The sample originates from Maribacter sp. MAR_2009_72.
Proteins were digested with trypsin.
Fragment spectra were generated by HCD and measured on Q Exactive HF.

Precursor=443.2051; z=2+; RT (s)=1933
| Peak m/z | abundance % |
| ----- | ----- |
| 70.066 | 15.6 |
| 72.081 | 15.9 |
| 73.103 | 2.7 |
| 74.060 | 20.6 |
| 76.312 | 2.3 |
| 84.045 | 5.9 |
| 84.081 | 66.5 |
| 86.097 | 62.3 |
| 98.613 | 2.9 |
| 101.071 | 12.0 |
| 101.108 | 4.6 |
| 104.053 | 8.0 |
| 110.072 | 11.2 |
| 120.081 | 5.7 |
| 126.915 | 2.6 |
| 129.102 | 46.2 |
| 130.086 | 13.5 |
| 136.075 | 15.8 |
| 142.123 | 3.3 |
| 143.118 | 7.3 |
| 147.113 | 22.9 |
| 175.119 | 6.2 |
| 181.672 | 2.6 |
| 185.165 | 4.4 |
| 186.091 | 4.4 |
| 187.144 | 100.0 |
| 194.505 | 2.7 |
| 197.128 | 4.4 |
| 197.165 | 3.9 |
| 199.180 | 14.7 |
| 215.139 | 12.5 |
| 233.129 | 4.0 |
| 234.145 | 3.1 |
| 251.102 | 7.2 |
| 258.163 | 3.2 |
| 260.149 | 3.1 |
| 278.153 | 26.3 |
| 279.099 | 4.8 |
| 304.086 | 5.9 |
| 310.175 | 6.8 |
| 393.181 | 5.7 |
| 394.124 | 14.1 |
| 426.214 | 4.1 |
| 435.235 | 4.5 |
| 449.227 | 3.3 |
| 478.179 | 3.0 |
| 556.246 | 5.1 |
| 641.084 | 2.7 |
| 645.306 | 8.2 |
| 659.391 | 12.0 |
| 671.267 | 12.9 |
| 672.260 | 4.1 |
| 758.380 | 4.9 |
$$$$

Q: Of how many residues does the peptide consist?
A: Residue count: 7.

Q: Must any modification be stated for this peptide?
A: Nope.

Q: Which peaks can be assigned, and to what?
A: y1 147.113, y2 278.153, y3 393.181, y4 556.246, y5 671.267, b2 215.139, y1-H2O 129.102, y1-NH3 130.086, b2-H2O 197.128, a1 74.060, a2 187.144, internal-DY-CO 251.102, internal-DY 279.099, internal-DYD 394.124, imm K-NH3 84.081, imm L/I 86.097, imm K 101.108, imm M 104.053, imm Y 136.075

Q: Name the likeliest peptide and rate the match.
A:
1. TLDYDMK	98%

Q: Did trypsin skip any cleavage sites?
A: No, none.

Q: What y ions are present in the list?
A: y1, y2, y3, y4 and y5.